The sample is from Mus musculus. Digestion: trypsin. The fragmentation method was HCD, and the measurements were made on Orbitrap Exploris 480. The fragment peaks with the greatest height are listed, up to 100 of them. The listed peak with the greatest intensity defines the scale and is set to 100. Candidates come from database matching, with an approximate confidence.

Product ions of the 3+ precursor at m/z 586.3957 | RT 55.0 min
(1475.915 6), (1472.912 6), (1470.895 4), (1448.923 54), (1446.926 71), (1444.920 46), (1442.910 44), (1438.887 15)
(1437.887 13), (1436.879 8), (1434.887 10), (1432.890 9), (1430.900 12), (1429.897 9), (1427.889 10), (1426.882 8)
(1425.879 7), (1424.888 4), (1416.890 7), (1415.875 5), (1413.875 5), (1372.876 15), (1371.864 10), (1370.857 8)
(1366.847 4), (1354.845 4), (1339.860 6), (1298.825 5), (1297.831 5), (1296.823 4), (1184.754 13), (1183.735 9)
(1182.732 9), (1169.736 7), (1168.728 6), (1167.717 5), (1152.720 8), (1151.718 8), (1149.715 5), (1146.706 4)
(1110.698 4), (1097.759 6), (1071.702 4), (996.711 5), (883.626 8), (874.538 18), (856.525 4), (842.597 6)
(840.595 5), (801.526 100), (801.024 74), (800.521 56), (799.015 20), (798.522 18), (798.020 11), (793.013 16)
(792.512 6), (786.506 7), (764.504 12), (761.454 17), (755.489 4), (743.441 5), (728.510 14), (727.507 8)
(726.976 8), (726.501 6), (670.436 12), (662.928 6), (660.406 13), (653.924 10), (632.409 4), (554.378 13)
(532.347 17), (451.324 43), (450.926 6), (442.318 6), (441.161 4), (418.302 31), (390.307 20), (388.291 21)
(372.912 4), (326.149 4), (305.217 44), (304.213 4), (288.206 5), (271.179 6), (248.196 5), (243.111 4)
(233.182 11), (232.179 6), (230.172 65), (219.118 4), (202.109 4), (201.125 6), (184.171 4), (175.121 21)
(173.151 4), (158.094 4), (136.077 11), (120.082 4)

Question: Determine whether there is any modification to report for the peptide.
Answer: Yes, this peptide carries a TMTpro tag on the N-terminus, a TMTpro tag on K6 and a TMTpro tag on K7.

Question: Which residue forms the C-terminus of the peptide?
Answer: Lysine, i.e. K.

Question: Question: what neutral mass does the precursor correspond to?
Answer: The value is 1756.165 Da, the product of (m/z − 1.00728) and 3.

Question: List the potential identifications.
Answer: [TMTpro]-INQTIK[TMTpro]K[TMTpro]
Certainty: 90%

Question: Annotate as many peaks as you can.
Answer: 305.217 intact tag, 390.307 a(1), 418.302 b(1), 442.318 y(2) 2+, 451.324 y(1), 532.347 b(2), 632.409 a(3), 653.924 b(6) 2+, 660.406 b(3), 670.436 y(6) 2+, 743.441 b(4)-H2O, 761.454 b(4), 856.525 b(5)-H2O, 874.538 b(5), 883.626 y(2), 996.711 y(3), 1097.759 y(4), 1339.860 y(6)